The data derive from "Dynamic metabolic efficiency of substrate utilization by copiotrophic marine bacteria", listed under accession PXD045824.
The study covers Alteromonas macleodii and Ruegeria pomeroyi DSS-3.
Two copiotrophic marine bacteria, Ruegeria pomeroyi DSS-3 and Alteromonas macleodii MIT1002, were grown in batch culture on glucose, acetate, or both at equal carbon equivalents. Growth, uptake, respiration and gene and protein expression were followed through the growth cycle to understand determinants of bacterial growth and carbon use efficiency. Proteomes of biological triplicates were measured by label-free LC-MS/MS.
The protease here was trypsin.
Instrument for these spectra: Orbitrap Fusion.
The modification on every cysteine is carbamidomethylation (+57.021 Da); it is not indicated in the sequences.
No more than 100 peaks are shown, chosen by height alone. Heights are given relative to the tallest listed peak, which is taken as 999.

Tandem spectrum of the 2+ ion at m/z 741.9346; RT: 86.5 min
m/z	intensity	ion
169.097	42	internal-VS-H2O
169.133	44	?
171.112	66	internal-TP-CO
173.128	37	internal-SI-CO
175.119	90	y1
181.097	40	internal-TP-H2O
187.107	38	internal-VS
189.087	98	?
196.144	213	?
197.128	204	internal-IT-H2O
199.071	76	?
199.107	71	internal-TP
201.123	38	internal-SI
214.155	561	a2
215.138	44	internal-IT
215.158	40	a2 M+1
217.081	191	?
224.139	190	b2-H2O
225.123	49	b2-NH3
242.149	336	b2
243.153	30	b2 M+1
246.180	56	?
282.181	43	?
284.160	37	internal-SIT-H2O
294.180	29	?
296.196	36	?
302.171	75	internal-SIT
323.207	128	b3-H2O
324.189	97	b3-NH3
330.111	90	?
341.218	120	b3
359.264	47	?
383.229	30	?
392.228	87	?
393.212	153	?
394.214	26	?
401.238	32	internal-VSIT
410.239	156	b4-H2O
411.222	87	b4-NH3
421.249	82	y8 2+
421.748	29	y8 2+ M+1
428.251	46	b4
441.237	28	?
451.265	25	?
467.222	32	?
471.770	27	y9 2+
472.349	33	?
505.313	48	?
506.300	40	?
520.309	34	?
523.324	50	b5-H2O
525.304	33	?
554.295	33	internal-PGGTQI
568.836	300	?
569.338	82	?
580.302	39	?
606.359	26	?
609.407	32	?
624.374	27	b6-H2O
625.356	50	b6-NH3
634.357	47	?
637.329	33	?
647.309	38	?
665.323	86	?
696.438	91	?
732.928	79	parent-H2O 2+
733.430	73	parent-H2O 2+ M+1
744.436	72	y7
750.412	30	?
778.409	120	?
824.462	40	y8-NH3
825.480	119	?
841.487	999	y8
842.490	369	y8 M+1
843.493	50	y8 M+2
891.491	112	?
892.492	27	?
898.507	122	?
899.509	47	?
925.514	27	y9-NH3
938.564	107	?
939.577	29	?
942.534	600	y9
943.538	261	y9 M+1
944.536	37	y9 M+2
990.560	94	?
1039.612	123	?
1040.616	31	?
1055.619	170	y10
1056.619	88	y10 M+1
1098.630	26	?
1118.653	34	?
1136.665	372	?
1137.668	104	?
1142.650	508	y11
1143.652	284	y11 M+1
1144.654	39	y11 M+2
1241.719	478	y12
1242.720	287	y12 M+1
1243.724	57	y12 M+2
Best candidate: QIVSITPGGTQIIR - very high, 99%
PTMs: none
Precursor mass error: -1.3 ppm
Matched intensity: 66%
Backbone bonds with an ion: 7 of 13
Protein match: Transcriptional regulator, MarR family (SPO3689, Q5LM75)
Residues: 111-124
Stretches of unproven order: Q1-I2, G8-I13
Probable co-eluting peptide: DTMPTLESHILVK (2+), giving b2 217.081, y2 246.180, y3 359.264, y4 472.349, y5 609.407, y6 696.438, y7 825.480, y8 938.564, y9 1039.612, y10 1136.665